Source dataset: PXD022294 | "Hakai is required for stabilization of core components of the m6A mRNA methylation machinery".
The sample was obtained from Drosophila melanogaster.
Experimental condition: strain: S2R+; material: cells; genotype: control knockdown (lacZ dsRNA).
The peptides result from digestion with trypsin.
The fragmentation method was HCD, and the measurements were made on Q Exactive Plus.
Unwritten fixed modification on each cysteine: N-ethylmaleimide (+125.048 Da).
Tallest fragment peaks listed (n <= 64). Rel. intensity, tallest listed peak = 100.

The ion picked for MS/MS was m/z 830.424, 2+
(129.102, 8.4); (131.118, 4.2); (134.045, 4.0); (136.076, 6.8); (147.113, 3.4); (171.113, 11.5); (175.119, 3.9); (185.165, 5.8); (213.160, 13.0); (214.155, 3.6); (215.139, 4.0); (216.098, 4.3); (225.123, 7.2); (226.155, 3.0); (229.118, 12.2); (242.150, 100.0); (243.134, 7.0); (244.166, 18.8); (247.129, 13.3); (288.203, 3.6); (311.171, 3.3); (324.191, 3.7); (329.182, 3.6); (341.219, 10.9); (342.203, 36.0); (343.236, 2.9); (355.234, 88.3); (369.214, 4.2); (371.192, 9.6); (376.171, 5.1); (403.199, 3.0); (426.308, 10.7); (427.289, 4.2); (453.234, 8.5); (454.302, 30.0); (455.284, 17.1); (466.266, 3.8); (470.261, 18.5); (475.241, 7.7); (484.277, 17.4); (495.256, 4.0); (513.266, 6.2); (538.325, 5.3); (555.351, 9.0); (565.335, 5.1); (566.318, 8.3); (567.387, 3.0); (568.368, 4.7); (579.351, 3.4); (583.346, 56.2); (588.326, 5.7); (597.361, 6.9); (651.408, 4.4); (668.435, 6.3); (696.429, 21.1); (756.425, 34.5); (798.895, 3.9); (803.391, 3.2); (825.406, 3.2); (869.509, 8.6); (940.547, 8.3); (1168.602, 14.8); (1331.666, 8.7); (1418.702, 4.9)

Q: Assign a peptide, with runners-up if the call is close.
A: LGASYCALPQSTVPK
P(correct): 99%

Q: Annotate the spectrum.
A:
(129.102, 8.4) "y1-H2O"; (131.118, 4.2) "?"; (134.045, 4.0) "?"; (136.076, 6.8) "immonium Y"; (147.113, 3.4) "y1"; (171.113, 11.5) "b2"; (175.119, 3.9) "?"; (185.165, 5.8) "?"; (213.160, 13.0) "?"; (214.155, 3.6) "a3"; (215.139, 4.0) "?"; (216.098, 4.3) "int. GAS"; (225.123, 7.2) "?"; (226.155, 3.0) "y2-H2O"; (229.118, 12.2) "?"; (242.150, 100.0) "b3"; (243.134, 7.0) "?"; (244.166, 18.8) "y2"; (247.129, 13.3) "?"; (288.203, 3.6) "?"; (311.171, 3.3) "b4-H2O"; (324.191, 3.7) "?"; (329.182, 3.6) "b4"; (341.219, 10.9) "?"; (342.203, 36.0) "?"; (343.236, 2.9) "y3"; (355.234, 88.3) "?"; (369.214, 4.2) "?"; (371.192, 9.6) "?"; (376.171, 5.1) "?"; (403.199, 3.0) "?"; (426.308, 10.7) "?"; (427.289, 4.2) "?"; (453.234, 8.5) "?"; (454.302, 30.0) "?"; (455.284, 17.1) "?"; (466.266, 3.8) "?"; (470.261, 18.5) "?"; (475.241, 7.7) "?"; (484.277, 17.4) "?"; (495.256, 4.0) "?"; (513.266, 6.2) "int. PQSTV"; (538.325, 5.3) "?"; (555.351, 9.0) "?"; (565.335, 5.1) "?"; (566.318, 8.3) "?"; (567.387, 3.0) "?"; (568.368, 4.7) "?"; (579.351, 3.4) "?"; (583.346, 56.2) "?"; (588.326, 5.7) "?"; (597.361, 6.9) "?"; (651.408, 4.4) "?"; (668.435, 6.3) "?"; (696.429, 21.1) "?"; (756.425, 34.5) "y7"; (798.895, 3.9) "?"; (803.391, 3.2) "?"; (825.406, 3.2) "?"; (869.509, 8.6) "y8"; (940.547, 8.3) "y9"; (1168.602, 14.8) "y10"; (1331.666, 8.7) "y11"; (1418.702, 4.9) "y12"

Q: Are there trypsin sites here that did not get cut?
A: There are none.